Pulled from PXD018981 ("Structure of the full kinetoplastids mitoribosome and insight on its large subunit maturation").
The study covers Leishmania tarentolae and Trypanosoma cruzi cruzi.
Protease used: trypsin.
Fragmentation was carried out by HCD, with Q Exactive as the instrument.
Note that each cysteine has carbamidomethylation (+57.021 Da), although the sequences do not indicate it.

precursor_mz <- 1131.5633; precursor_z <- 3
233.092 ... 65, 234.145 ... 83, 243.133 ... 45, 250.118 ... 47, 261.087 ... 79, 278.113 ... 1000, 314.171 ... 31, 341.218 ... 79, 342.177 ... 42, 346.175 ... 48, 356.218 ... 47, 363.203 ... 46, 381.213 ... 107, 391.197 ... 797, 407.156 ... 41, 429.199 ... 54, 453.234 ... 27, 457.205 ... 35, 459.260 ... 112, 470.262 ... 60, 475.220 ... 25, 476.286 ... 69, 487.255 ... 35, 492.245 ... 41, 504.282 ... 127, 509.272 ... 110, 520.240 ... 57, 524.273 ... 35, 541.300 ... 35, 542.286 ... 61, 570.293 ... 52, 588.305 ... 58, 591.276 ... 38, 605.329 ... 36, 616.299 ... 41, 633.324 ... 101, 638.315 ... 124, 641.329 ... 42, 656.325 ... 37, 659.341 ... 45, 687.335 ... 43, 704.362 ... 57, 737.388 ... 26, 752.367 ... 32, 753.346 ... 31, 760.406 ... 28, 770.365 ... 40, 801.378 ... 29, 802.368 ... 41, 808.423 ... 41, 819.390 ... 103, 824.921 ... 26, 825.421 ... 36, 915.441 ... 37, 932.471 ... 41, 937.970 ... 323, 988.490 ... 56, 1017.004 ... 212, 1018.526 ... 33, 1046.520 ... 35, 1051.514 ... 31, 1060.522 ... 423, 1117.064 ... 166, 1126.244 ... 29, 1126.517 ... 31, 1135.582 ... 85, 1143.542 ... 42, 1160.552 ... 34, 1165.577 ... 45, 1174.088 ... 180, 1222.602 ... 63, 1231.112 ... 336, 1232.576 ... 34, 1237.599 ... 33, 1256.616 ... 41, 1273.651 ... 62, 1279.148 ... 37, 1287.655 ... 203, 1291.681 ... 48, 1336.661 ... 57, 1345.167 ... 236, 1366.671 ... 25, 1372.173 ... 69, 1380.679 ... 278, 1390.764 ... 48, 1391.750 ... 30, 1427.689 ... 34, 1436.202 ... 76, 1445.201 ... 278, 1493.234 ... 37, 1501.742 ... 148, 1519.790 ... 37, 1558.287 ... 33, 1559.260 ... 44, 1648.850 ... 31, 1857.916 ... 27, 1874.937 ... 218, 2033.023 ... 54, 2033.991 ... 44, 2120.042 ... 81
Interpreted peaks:
278.113  b2+
391.197  b3+
1060.522  y19++
1231.112  y22++
937.970  y16++
1380.679  y25++
1445.201  y26++
1345.167  y24++
1874.937  y16+
1017.004  y18++
1287.655  y23++
1174.088  y21++
1117.064  y20++
1501.742  y27++
504.282  b4+
638.315  y5+
509.272  y4+
381.213  y3+
819.390  b7+
633.324  b5+
1135.582  y10+
234.145  y2+
2120.042  y19+
341.218  int. NLL
261.087  b2-NH3+
1436.202  y26-H2O++
1372.173  y25-NH3++
476.286  a4+
1222.602  y22-NH3++
1273.651  b11+
470.262  int. NLLE
1336.661  y24-NH3++
704.362  b6+
988.490  y17++
2033.023  y18+
429.199  int. LEAD
1390.764  y12+
1291.681  y11+
356.218  int. LLE
250.118  a2+
363.203  a3+
1165.577  y21-NH3++
243.133  int. LE
687.335  b6-NH3+
342.177  int. LNN
1143.542  b10-NH3+
492.245  y4-NH3+
1256.616  b11-NH3+
932.471  b8+
616.299  b5-NH3+
808.423  y7+
802.368  b7-NH3+
1519.790  y13+
1279.148  y23-NH3++
1493.234  y27-NH3++
915.441  b8-NH3+
605.329  a5+
825.421  y14++ M+1
1046.520  b9+
457.205  int. DLNN
487.255  b4-NH3+
1160.552  b10+
1018.526  a9+
1558.287  y28++
1051.514  y19-H2O++
314.171  int. LEA
1648.850  y14+
801.378  b7-H2O+
760.406  y13++
1857.916  y16-NH3+
737.388  y6+
824.921  y14++
Candidate peptides:
- YNLLEADLNNLSGTPEEEVRPVMAVEQFSK 0.99
Monoisotopic mass: 3391.6606 Da; Matched intensity: 87%; Bonds covered: 24 of 29; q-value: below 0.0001; Protein's organism: Leishmania tarentolae; Observed mass: 3391.668 Da